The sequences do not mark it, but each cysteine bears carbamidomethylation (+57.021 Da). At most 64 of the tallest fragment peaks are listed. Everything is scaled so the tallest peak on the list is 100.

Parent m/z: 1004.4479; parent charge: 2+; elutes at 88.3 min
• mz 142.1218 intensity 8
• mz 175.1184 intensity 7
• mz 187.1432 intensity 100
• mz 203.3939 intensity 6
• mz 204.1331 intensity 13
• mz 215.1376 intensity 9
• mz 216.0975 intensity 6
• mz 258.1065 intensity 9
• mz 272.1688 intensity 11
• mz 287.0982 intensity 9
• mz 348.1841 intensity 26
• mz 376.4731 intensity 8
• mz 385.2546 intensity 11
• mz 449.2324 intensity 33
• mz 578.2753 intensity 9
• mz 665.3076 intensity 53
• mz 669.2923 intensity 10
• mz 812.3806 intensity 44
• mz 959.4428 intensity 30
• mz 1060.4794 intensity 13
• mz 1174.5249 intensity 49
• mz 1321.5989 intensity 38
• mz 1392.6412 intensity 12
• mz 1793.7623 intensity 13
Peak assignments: 204.1331 -> y2, 348.1841 -> y4, 449.2324 -> y5, 578.2753 -> y6, 665.3076 -> y7, 812.3806 -> y8, 959.4428 -> y9, 1060.4794 -> y10, 1174.5249 -> y11, 1321.5989 -> y12, 1392.6412 -> y13, 1793.7623 -> y18, 215.1376 -> b2, 187.1432 -> a2, 216.0975 -> int NT, 287.0982 -> int GGGD
What it could be:
#1 TIGGGDDAFNTFFSETGSGK: 99%
PTMs: none
Monoisotopic mass: 2006.8858 Da
Precursor mass error: -2.2 ppm
Intensity explained: 87%
Bond coverage: 12 of 19
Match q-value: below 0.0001
From protein: Tubulin alpha chain (PANT1444_LOCUS2143, A0A7S0E048)
Precursor neutral mass: 2006.881 Da

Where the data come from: The sample was taken from Phaeocystis antarctica. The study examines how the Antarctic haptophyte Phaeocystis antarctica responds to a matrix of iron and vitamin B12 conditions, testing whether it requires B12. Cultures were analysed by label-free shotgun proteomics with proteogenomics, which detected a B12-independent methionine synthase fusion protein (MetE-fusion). The proteins underwent trypsin digestion. These spectra were measured on Q Exactive.